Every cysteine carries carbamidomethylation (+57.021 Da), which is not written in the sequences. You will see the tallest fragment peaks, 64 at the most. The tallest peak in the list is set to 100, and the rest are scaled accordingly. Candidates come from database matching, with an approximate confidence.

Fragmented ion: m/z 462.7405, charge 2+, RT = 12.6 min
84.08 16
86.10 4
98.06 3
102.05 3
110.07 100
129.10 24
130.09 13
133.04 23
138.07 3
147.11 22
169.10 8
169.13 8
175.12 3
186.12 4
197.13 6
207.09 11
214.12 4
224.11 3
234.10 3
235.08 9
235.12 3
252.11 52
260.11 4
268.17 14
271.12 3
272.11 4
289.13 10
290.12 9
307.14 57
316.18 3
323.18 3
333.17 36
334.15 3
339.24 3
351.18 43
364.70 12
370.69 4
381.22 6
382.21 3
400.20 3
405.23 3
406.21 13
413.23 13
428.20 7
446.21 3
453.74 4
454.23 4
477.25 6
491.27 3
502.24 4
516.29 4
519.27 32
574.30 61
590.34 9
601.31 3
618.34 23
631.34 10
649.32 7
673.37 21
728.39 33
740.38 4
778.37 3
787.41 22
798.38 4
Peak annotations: Imm-K-NH3 84.08, Imm-H 110.07, y1-H2O+ 129.10, y1-NH3+ 130.09, Imm-C(cam) 133.04, y1+ 147.11, PA internal 169.10, VP-CO internal 169.13, NV-CO internal 186.12, VP internal 197.13, NV internal 214.12, a2+ 224.11, b2-H2O+ 234.10, b2-NH3+ 235.08, b2+ 252.11, VC internal 260.11, VPA internal 268.17, y2-H2O+ 289.13, y2-NH3+ 290.12, y2+ 307.14, a3+ 323.18, b3-H2O+ 333.17, b3-NH3+ 334.15, b3+ 351.18, NVPA internal 382.21, y3+ 406.21, PAVC internal 428.20, prec-H2O++ 453.74, prec-NH3++ 454.23, y4+ 477.25, a5+ 491.27, b5-NH3+ 502.24, b5+ 519.27, y5+ 574.30, a6+ 590.34, b6-NH3+ 601.31, b6+ 618.34, y6+ 673.37, b7+ 778.37, y7+ 787.41
Matches:
#1 HNVPAVCK - high, 99%
PTMs: only the fixed ones | Precursor mass error: +1.9 ppm | Protein: Hexokinase (HXK, Q969A8) | Location: 215-222 | Protein's organism: Toxoplasma gondii | Observed mass: 923.466 Da | Residues whose order the peaks leave open: none

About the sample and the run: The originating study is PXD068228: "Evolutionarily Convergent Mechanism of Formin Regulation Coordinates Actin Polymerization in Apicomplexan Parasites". The sample was obtained from Toxoplasma gondii ME49. Sample conditions: strain: ME49; extract: in-gel tryptic digest. Digested with trypsin. Acquired on Orbitrap Eclipse.